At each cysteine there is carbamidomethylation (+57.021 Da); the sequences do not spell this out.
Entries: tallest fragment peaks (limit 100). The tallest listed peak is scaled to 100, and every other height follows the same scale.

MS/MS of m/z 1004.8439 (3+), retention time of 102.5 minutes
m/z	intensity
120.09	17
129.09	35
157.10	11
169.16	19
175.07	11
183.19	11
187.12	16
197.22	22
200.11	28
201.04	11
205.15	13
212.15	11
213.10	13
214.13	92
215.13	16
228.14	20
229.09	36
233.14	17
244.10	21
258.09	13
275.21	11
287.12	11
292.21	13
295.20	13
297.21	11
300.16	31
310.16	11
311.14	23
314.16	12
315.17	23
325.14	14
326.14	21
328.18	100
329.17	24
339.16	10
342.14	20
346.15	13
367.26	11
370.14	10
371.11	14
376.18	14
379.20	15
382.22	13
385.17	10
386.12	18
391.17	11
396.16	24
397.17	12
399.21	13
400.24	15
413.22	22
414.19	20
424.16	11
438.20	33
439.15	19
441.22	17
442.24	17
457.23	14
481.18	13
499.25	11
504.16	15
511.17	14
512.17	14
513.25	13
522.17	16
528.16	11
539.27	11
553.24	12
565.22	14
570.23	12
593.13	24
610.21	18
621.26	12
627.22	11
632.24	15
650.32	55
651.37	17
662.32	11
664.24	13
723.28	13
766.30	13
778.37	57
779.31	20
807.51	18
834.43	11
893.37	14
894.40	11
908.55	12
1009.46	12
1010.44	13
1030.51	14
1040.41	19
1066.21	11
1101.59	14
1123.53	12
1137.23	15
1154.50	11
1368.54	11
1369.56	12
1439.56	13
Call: VNNIGEIAAAGADMFVAGSAIFDKPDYKK
Reliability: 99%
Modified residues: none; Chemical formula: C135H210N34O42S; Share of listed intensity explained: 43%; Neutral mass: 3011.510 Da; Stretches of unproven order: V1-N2, G5-E6, A12-M14, F15-V16, G18-I21
Fragment assignments:
* 120.09 = imm. F
* 129.09 = y1-H2O+
* 214.13 = b2+
* 258.09 = y2-NH3+
* 275.21 = y2+
* 300.16 = a3+
* 311.14 = b3-NH3+
* 328.18 = b3+
* 413.22 = a4+
* 424.16 = b4-NH3+
* 438.20 = y3+
* 441.22 = b4+
* 481.18 = b5-NH3+
* 553.24 = y4+
* 610.21 = b6-NH3+
* 627.22 = b6+
* 650.32 = y5+
* 651.37 = y5+ 13C
* 664.24 = b14++
* 723.28 = b7-NH3+
* 778.37 = y6+
* 779.31 = y6+ 13C
* 893.37 = y7+
* 1010.44 = b11+
* 1030.51 = y19++
* 1040.41 = y8+
* 1066.21 = y20++
* 1101.59 = y21++
* 1137.23 = y22++
* 1368.54 = y12+
* 1369.56 = b27++
* 1439.56 = y13+

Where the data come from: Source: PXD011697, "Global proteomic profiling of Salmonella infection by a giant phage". Source organism: Salmonella phage SPN3US. Recorded for this sample: material: cells; medium: M9CA medium with glucose. Cleavage enzyme: trypsin. Measured on Orbitrap Fusion Lumos. Expect fragment mass errors of up to 0.5 m/z.